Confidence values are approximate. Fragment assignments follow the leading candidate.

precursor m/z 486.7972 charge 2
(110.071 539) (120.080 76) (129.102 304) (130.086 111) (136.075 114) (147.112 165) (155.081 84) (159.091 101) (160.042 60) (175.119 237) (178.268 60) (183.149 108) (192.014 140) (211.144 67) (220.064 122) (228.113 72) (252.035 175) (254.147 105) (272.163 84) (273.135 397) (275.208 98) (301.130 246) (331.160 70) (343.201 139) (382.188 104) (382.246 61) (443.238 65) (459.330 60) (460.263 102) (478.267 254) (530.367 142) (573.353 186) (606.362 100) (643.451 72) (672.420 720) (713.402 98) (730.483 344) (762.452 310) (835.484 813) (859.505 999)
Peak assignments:
ion	m/z
y1	147.112
y4	478.267
y5	606.362
y7	762.452
y8	859.505
b2	211.144
y1-H2O	129.102
y1-NH3	130.086
a2	183.149
int(PGVK)	382.246
imm. Y	136.075
Proposed peptide: LPGVKPAYK
Conf.: secure, 99%
PTMs: none
Formula: C47H77N11O11
Error: -0.6 ppm
Matched intensity: 32%
Cleavages seen: 5 of 8
Neutral mass: 971.580 Da
Order not shown by the fragments: G3-V4, P6-Y8

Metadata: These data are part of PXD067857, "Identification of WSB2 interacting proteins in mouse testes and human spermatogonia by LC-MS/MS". Species listed for the study: Homo sapiens and Mus musculus. The study identifies proteins interacting with WSB2 in mouse testes and in a human spermatogonia cell line. Lysates were immunoprecipitated with an anti-WSB2 antibody or control IgG and the co-precipitated proteins identified by label-free LC-MS/MS. Sample conditions: material: testis lysate; treatment: control IgG pull-down. Proteins were proteolysed with trypsin. The measurements were made on Orbitrap Fusion Lumos. Note that fragments of known charge are reported as if singly charged.